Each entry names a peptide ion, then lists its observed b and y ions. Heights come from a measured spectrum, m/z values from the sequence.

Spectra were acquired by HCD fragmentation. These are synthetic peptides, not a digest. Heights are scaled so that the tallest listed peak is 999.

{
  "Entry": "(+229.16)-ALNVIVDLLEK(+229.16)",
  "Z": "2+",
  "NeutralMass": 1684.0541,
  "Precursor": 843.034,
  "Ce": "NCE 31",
  "ms2": {"301.207": [460, "b1"],"376.276": [649, "y1"],"414.291": [420, "b2"],"505.318": [430, "y2"],"528.334": [460, "b3"],"618.402": [240, "y3"],"627.403": [839, "b4"],"731.486": [899, "y4"],"740.487": [689, "b5"],"839.555": [519, "b6"],"846.513": [529, "y5"],"945.582": [659, "y6"],"954.582": [999, "b7"],"1058.666": [689, "y7"],"1067.666": [300, "b8"],"1157.734": [270, "y8"],"1180.750": [310, "b9"],"1271.777": [370, "y9"],"1309.793": [300, "b10"],"1384.861": [250, "y10"]}
}

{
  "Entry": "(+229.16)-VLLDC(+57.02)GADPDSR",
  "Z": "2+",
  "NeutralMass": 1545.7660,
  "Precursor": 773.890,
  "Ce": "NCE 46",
  "ms2": {"175.119": [200, "y1"],"262.151": [999, "y2"],"329.239": [330, "b1"],"377.178": [20, "y3"],"442.323": [180, "b2"],"474.231": [260, "y4"],"555.407": [50, "b3"],"670.434": [90, "b4"],"830.464": [20, "b5"],"887.486": [10, "b6"]}
}

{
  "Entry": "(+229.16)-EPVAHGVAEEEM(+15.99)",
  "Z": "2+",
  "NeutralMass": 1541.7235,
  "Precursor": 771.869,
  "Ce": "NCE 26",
  "ms2": {"166.053": [60, "y1"],"295.096": [60, "y2"],"359.213": [120, "b1"],"410.729": [140, "b6++"],"424.138": [40, "y3"],"460.264": [180, "b7++"],"495.782": [190, "b8++"],"553.181": [50, "y4"],"555.334": [70, "b3"],"560.303": [320, "b9++"],"624.218": [120, "y5"],"624.825": [569, "b10++"],"626.371": [170, "b4"],"689.346": [999, "b11++"],"723.287": [20, "y6"],"763.430": [330, "b5"],"780.308": [140, "y7"],"820.451": [110, "b6"],"917.367": [90, "y8"],"919.520": [300, "b7"],"988.404": [70, "y9"],"990.557": [160, "b8"],"1119.600": [130, "b9"],"1184.525": [90, "y11"],"1248.642": [100, "b10"],"1377.685": [30, "b11"]}
}

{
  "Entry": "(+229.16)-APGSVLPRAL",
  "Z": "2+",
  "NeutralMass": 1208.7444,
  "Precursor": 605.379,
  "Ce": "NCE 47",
  "ms2": {"132.102": [60, "y1"],"203.139": [40, "y2"],"301.207": [999, "b1"],"359.240": [40, "y3"],"398.260": [30, "b2"],"455.282": [110, "b3"],"456.293": [330, "y4"],"504.314": [40, "b8++"],"542.314": [569, "b4"],"569.377": [80, "y5"],"641.382": [320, "b5"],"668.445": [30, "y6"],"754.466": [90, "b6"],"755.477": [60, "y7"],"812.499": [80, "y8"],"851.519": [10, "b7"],"909.552": [220, "y9"]}
}

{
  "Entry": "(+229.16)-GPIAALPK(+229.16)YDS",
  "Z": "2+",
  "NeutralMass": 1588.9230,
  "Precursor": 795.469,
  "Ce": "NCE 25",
  "ms2": {"287.192": [150, "b1"],"497.328": [90, "b3"],"568.366": [100, "b4"],"603.902": [110, "b8++"],"639.403": [100, "b5"],"652.377": [30, "y10++"],"685.434": [130, "b9++"],"742.948": [999, "b10++"],"752.487": [200, "b6"],"838.451": [160, "y5"],"951.535": [30, "y6"],"1022.572": [40, "y7"],"1093.609": [30, "y8"],"1303.746": [30, "y10"]}
}

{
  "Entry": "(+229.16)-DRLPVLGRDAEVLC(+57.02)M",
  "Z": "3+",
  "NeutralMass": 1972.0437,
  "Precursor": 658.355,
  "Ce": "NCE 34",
  "ms2": {"150.058": [230, "y1"],"251.153": [280, "b2++"],"307.695": [40, "b3++"],"310.089": [649, "y2"],"345.197": [180, "b1"],"356.221": [20, "b4++"],"405.755": [40, "b5++"],"423.173": [40, "y3"],"462.297": [40, "b6++"],"490.808": [20, "b7++"],"501.298": [70, "b2"],"568.859": [80, "b8++"],"626.372": [260, "b9++"],"661.891": [80, "b10++"],"726.412": [999, "b11++"],"775.946": [519, "b12++"],"814.934": [30, "y14++"],"832.488": [370, "b13++"],"912.504": [20, "b14++"],"1163.555": [20, "y10"],"1359.676": [30, "y12"]}
}

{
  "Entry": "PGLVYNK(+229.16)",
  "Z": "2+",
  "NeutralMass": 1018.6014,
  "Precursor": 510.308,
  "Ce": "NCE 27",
  "ms2": {"155.081": [380, "b2"],"268.166": [959, "b3"],"367.234": [519, "b4"],"376.276": [220, "y1"],"376.729": [30, "y4++"],"433.271": [30, "y5++"],"461.782": [20, "y6++"],"490.319": [559, "y2"],"530.297": [120, "b5"],"644.340": [20, "b6"],"653.382": [999, "y3"],"752.450": [270, "y4"],"865.534": [40, "y5"],"922.556": [60, "y6"]}
}

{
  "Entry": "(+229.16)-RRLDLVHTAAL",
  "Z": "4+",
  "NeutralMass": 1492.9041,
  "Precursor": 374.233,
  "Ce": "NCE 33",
  "ms2": {"132.102": [280, "y1"],"203.139": [110, "y2"],"257.499": [170, "b4+++"],"271.690": [30, "b2++"],"274.176": [30, "y3"],"295.194": [50, "b5+++"],"328.217": [80, "b6+++"],"373.903": [549, "b7+++"],"385.745": [509, "b4++"],"407.586": [190, "b8+++"],"431.265": [50, "b9+++"],"442.287": [360, "b5++"],"454.944": [20, "b10+++"],"491.822": [999, "b6++"],"560.351": [420, "b7++"],"610.875": [20, "b8++"]}
}